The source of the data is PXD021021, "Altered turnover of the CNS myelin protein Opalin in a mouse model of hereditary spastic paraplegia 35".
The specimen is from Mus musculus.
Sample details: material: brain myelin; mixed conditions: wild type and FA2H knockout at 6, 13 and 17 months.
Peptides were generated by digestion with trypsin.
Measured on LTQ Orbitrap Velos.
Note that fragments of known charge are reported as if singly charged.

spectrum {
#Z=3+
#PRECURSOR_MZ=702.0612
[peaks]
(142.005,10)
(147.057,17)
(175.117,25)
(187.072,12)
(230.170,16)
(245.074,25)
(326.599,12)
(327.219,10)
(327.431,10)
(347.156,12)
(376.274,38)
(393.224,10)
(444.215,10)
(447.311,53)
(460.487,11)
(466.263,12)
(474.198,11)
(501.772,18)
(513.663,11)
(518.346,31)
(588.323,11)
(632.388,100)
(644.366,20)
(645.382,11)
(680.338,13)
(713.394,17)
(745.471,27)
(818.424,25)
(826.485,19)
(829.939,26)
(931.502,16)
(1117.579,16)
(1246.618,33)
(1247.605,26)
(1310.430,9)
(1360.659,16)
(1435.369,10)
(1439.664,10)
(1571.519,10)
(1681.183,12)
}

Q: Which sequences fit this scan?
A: [TMT6plex]-TIAEC[Propionamide]LADELINAAK[TMT6plex]
Probability: 0.99
Next best: none in contention

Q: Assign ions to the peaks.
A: 376.274 is y1; 447.311 is y2; 518.346 is y3; 632.388 is y4; 745.471 is y5; 818.424 is b5; 931.502 is b6; 1117.579 is b8; 1246.618 is b9; 187.072 is internal AD; 245.074 is internal DE; 474.198 is internal C[Propionamide]LAD; 230.170 is whole tag

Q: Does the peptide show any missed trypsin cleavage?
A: Count: 0.

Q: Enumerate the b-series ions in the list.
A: b5, b6, b8 and b9.

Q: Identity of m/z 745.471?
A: The m/z 745.471 peak is y5, meaning the last 5 residues (INAAK), charge 1+.